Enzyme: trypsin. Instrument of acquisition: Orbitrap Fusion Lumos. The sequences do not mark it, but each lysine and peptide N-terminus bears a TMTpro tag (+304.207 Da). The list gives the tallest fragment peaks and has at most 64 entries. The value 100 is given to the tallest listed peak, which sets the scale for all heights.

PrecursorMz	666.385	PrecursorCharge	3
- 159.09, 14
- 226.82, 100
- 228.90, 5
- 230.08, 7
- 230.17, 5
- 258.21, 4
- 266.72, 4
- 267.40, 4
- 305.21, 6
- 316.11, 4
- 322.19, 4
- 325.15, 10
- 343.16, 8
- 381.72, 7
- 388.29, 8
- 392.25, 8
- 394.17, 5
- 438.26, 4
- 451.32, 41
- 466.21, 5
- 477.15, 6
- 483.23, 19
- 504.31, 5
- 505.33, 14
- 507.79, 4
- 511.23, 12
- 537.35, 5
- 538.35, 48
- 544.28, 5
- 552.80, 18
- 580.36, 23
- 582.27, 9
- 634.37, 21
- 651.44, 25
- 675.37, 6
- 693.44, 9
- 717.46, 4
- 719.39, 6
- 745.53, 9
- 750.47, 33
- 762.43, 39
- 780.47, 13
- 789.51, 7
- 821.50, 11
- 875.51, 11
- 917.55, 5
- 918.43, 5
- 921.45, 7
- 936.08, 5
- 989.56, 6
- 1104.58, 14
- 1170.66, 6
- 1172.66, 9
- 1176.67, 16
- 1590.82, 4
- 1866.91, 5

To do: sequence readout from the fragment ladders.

The neutral mass of the precursor (m/z 666.385, 3+) is 1996.133 Da.

Starting from water plus a proton (19.018), the y series reads from the C-terminus:
y1 451.32: +432.30 = K(+304.21)
y2 538.35: +87.03 = S
y3 651.44: +113.09 = L/I
y4 780.47: +129.03 = E
From the last y ion up to MH+: 1216.67 = a gap, left open

For the b series, read from the N-terminus and start from a proton (1.007):
b1 392.25: +391.24 = S with the terminal +304.21
b2 505.33: +113.08 = L/I
b3 634.37: +129.04 = E
b4 762.43: +128.06 = Q
b5 875.51: +113.08 = L/I
b6 989.56: +114.05 = N
b7 1104.58: +115.02 = D

From b 1104.58, y 780.47 and the neutral mass: 113.10 = L/I

The matching sequence is SLEQLNDLEISK, which has a calculated mass of 1996.134 Da. Caveat: nothing in these steps tells L from I.

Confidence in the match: 0.99
Peak identities: tag ion 305.21, LND internal 343.16, b1 392.25, y1 451.32, b2 505.33, y2 538.35, b3 634.37, y3 651.44, b4 762.43, y4 780.47, b5 875.51, b6 989.56, b7 1104.58